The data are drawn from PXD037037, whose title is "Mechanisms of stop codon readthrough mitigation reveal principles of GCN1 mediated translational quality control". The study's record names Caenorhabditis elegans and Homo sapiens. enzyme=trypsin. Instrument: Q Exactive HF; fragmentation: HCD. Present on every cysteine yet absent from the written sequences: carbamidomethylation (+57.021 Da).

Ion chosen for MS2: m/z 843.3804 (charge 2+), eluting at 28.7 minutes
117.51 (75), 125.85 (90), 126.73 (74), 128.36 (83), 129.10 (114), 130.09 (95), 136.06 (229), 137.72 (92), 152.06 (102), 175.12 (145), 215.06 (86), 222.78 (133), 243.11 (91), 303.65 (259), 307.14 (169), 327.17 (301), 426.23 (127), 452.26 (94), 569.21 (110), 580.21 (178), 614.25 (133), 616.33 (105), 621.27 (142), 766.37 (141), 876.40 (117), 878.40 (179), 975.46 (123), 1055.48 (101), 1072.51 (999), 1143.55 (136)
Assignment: ADNNQAPPGSIAQDCK 0.90
Mods: only the fixed ones | Chemical formula: C67H108N22O27S | Share of listed intensity explained: 50% | Bonds covered: 6 of 15 | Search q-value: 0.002
Fragment assignments:
307.14	y2
621.27	y5
878.40	y8
975.46	y9
1072.51	y10
1143.55	y11
614.25	b6
129.10	y1-H2O
130.09	y1-NH3
1055.48	y10-NH3
243.11	int NQ
426.23	int PGSIA